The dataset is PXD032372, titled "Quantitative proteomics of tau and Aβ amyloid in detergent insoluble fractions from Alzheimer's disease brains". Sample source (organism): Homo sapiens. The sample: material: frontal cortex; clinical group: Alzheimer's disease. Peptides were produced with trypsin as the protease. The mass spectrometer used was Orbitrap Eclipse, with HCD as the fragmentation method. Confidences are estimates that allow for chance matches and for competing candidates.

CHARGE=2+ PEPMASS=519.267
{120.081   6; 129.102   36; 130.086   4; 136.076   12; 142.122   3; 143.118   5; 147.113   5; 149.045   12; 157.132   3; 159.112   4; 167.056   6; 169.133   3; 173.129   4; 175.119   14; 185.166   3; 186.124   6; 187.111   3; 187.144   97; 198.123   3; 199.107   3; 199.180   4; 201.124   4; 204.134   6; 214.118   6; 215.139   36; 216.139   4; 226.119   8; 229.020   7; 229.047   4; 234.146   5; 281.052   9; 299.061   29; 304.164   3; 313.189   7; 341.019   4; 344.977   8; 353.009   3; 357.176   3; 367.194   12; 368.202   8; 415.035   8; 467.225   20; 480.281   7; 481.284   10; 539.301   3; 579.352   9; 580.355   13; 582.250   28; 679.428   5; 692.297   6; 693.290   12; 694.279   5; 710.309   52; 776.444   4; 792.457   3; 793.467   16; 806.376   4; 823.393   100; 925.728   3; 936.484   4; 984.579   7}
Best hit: TLLQDYER - 99%
PTMs: none
Formula: C45H72N12O16
Theoretical neutral mass: 1036.5189 Da
Bond coverage: 7 of 7
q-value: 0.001
Protein: G-protein-signaling modulator 1 (GPSM1, Q86YR5)
Location: 300-307
Precursor neutral mass: 1036.519 Da
Cleavage: one end was not made by the enzyme
Residues whose order the peaks leave open: none
Annotated peaks:
175.119,y1 +R
304.164,y2 +E
467.225,y3 +Y
582.250,y4 +D
710.309,y5 +Q
823.393,y6 +L
936.484,y7 +L
215.139,b2 +TL
692.297,y5-H2O
693.290,y5-NH3
187.144,a2
357.176,int(LQD)
136.076,immonium Y